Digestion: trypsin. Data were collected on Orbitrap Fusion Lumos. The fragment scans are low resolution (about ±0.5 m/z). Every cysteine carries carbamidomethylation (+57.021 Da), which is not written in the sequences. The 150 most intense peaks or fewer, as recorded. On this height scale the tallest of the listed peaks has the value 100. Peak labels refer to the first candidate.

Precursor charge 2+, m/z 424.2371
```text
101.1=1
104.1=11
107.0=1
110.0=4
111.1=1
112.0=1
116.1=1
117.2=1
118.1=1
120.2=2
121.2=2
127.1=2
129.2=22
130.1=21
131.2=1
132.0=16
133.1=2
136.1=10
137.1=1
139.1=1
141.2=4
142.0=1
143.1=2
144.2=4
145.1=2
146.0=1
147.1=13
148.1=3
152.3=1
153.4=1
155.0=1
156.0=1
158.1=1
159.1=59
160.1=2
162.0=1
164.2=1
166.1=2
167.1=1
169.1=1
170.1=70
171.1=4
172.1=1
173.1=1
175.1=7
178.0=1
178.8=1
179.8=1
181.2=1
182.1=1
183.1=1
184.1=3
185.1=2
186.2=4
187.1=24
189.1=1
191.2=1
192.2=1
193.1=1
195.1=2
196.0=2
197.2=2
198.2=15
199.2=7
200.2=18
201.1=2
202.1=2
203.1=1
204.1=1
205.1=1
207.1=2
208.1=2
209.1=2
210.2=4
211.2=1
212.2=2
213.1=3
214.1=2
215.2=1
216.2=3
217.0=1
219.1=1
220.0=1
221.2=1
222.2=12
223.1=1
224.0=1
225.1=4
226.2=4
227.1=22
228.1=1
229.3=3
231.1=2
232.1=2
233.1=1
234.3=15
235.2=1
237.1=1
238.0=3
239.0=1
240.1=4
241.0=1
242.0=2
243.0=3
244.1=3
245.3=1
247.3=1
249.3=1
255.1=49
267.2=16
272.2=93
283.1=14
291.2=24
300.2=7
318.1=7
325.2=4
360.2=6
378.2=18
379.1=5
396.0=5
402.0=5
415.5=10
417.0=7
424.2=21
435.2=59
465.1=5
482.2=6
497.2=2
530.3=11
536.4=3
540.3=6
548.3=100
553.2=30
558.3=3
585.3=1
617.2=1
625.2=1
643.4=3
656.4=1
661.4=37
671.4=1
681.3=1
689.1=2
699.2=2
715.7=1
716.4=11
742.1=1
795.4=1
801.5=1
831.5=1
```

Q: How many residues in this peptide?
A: Residues: 8.

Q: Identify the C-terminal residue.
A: Lysine (K)

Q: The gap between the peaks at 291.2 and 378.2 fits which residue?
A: Between the peaks lies a gap of 87.0, matching serine (S), for which the residue mass is 87.0.

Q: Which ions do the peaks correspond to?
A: 147.1 y1+, 234.3 y2+, 291.2 y3+, 378.2 y4+, 435.2 y5+, 548.3 y6+, 661.4 y7+, 300.2 b2+, 129.2 y1-H2O+, 216.2 y2-H2O+, 360.2 y4-H2O+, 530.3 y6-H2O+, 643.4 y7-H2O+, 283.1 b2-NH3+, 272.2 a2+, 415.5 precursor-H2O++, 379.1 y4+ isotope

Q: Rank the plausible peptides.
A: WIIGSGSK, probability 99%

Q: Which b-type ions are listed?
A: b2.